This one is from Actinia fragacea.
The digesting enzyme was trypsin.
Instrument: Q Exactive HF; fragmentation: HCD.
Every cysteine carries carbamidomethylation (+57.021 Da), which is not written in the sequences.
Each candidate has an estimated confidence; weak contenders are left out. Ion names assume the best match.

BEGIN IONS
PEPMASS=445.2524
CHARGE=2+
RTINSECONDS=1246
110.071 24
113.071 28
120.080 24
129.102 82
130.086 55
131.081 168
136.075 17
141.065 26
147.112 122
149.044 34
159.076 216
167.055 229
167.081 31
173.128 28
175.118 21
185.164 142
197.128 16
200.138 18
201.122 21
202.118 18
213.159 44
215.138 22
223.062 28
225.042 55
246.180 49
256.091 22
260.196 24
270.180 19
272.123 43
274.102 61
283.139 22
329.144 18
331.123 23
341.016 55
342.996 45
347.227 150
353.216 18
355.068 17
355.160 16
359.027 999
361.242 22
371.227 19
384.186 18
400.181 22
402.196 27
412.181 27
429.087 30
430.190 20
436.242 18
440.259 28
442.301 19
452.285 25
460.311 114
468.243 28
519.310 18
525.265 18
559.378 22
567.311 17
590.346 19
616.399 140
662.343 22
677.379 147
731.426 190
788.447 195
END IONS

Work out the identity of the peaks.
  147.11 y1
  246.18 y2
  347.23 y3
  460.31 y4
  559.38 y5
  616.40 y6
  731.43 y7
  788.45 y8
  159.08 b2
  274.10 b3
  331.12 b4
  430.19 b5
  129.10 y1-H2O
  130.09 y1-NH3
  442.30 y4-H2O
  141.07 b2-H2O
  256.09 b3-H2O
  412.18 b5-H2O
  525.27 b6-H2O
  131.08 a2
  402.20 a5
  436.24 parent-H2O^2
  270.18 internal GVI
  272.12 internal DGV
  329.14 internal GDGV
  371.23 internal GVIT

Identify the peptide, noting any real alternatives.
TGDGVITVK
How sure: 99%

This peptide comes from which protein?
Calcyphosin-like protein (LOC116299150, A0A6P8ICR7, Actinia tenebrosa), residues 124 to 132.

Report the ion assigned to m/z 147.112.
Peak at m/z 147.112, assigned y1: the last residue (K), charge 1+.

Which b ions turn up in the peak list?
b2, b3, b4 and b5.